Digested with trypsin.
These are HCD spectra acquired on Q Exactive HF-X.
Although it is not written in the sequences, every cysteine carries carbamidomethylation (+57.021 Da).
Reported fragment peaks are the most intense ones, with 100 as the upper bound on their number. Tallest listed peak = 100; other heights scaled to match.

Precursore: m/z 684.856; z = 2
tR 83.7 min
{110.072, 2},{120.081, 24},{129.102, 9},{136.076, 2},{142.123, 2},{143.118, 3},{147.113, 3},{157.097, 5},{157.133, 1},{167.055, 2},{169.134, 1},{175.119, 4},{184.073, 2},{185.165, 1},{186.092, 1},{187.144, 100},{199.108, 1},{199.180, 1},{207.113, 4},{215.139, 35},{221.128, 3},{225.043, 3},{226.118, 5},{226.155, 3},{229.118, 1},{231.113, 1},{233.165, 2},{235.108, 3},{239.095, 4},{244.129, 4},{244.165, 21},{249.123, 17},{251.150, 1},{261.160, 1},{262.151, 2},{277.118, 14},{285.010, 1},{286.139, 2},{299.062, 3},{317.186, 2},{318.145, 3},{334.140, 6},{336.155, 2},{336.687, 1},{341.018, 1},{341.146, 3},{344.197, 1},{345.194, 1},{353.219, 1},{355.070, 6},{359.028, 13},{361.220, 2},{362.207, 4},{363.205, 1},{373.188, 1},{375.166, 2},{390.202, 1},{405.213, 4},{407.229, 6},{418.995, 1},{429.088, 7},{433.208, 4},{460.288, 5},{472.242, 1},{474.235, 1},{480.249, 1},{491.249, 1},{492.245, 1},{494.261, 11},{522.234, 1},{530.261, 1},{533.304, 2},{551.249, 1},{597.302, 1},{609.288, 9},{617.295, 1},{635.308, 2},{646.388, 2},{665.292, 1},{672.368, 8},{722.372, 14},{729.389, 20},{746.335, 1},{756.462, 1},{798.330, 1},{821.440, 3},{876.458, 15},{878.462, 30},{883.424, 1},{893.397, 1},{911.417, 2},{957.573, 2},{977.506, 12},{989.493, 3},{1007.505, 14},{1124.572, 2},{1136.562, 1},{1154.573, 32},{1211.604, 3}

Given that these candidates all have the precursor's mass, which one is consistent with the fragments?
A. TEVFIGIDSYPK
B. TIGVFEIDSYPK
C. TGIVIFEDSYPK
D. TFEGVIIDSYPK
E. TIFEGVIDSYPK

Select E (TIFEGVIDSYPK). b and y ions that find a matching peak: 7 for A, 8 for B, 5 for C, 7 for D and 13 for E.

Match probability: 99%
Peaks accounted for:
120.081	immonium F
129.102	y1-H2O
136.076	immonium Y
147.113	y1
157.097	internal GV
187.144	a2
215.139	b2
226.155	y2-H2O
229.118	internal ID
233.165	internal IF-CO
244.165	y2
249.123	internal FE-CO
261.160	internal IF
277.118	internal FE
286.139	internal EGV
334.140	internal FEG
344.197	b3-H2O
362.207	b3
390.202	y3-NH3
407.229	y3
433.208	internal FEGV
491.249	b4
494.261	y4
530.261	b5-H2O
609.288	y5
722.372	y6
821.440	y7
878.462	y8
989.493	y9-H2O
1007.505	y9
1136.562	y10-H2O
1154.573	y10